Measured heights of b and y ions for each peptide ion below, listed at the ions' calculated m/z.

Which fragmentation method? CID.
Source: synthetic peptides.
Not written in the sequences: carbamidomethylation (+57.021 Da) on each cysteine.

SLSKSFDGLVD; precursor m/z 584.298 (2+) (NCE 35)
201.123:5.0 = b2
233.113:19.0 = y2
288.155:2.0 = b3
346.197:2.0 = y3
403.219:4.0 = y4
416.250:16.0 = b4
468.245:14.0 = b9^2
484.240:2.0 = y9^2
503.282:17.0 = b5
518.246:100.0 = y5
540.782:2.0 = y10^2
650.351:5.0 = b6
665.314:2.0 = y6
752.346:5.0 = y7
765.378:8.0 = b7
822.399:2.0 = b8
880.441:3.0 = y8
935.483:64.0 = b9
967.473:23.0 = y9
1034.552:4.0 = b10

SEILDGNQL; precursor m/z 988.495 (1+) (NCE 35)
330.166:4.0 = b3
374.203:2.0 = y3
431.225:4.0 = y4
443.250:4.0 = b4
546.252:23.0 = y5
558.277:12.0 = b5
615.298:5.0 = b6
659.336:42.0 = y6
729.341:28.0 = b7
772.420:29.0 = y7
857.400:100.0 = b8

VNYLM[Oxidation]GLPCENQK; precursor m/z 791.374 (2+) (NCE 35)
377.182:5.0 = b3
389.214:5.0 = y3
490.266:4.0 = b4
518.257:5.0 = y4
546.744:3.0 = y9^2
603.286:5.0 = y10^2
637.301:6.0 = b5
678.288:6.0 = y5
684.818:15.0 = y11^2
694.323:4.0 = b6
741.839:3.0 = y12^2
775.340:100.0 = y6
807.407:26.0 = b7
888.424:5.0 = y7
904.460:4.0 = b8
945.446:22.0 = y8
1064.490:2.0 = b9
1092.481:17.0 = y9
1193.533:2.0 = b10
1205.565:5.0 = y10
1307.576:3.0 = b11
1368.629:2.0 = y11
1435.634:4.0 = b12